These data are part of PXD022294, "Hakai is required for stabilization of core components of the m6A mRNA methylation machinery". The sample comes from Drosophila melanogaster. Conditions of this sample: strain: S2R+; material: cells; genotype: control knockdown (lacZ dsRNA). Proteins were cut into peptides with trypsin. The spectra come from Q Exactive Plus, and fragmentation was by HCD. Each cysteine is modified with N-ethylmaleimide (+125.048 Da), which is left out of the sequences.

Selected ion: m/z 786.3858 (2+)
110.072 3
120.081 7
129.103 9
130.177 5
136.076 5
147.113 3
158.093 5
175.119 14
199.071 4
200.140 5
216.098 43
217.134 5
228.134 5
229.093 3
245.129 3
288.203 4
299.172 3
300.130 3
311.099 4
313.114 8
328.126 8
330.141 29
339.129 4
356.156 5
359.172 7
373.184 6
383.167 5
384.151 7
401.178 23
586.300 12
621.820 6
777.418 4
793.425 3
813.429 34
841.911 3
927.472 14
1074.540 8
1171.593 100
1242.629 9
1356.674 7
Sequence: TNNAPFNPTCVLR, confident
Modified residues: only the fixed ones; Formula: C68H106N20O21S; Intensity explained: 84%; Bond coverage: 8 of 12; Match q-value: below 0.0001; Species: Drosophila melanogaster
Matched peaks:
1171.593: y9
216.098: b2
813.429: y6
330.141: b3
401.178: b4
927.472: y7
175.119: y1
586.300: y9 2+
1242.629: y10
313.114: b3-NH3
1074.540: y8
1356.674: y11
384.151: b4-NH3
120.081: immonium F
359.172: PFN internal
373.184: a4
621.820: y10 2+
217.134: PF-CO internal
383.167: b4-H2O
158.093: y1-NH3
199.071: b2-NH3
288.203: y2
300.130: NNA internal
245.129: PF internal
229.093: NN internal